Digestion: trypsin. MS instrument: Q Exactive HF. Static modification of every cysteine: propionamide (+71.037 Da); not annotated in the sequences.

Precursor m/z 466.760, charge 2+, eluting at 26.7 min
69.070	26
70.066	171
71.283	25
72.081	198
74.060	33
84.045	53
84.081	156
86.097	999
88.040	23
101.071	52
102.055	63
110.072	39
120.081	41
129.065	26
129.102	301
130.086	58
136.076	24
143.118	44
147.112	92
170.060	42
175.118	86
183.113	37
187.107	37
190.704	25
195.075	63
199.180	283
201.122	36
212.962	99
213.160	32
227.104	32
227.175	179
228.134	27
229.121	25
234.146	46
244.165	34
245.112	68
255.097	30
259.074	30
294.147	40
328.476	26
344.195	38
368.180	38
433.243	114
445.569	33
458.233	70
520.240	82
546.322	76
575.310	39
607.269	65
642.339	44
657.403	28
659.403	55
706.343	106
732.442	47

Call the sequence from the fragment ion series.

The precursor appears at m/z 466.760 with charge 2+; its neutral mass is 931.505 Da.

y series | from C-terminus | start H2O + H+ (19.018):
y1 147.112: +128.094 = K
y2 294.147: +147.035 = M(+15.99)
y4 520.240: +226.093 = possibly E + P
y5 607.269: +87.029 = S
y6 706.343: +99.074 = V
Spacing between the final y ion and MH+: 226.17 = possibly L/I + L/I

Sequence with mass gaps: (226.17 Da)VS(226.093 Da)M(ox)K.

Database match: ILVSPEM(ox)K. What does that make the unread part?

- IL: calculated 226.168, observed 226.17
- PE: calculated 226.095, observed 226.093
Calculated mass 931.505 Da; observed 931.505 Da.

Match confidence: secure
Ions assigned:
mz,ion
86.097,immonium L/I
129.102,y1-18
199.180,a2
72.081,immonium V
227.175,b2
70.066,immonium P
84.081,immonium K-17
706.343,y6
147.112,y1
520.240,y4
607.269,y5
102.055,immonium E
130.086,y1-17
84.045,immonium E-18
642.339,y6-64
294.147,y2
187.107,int. VS
227.104,int. PE
213.160,int. LV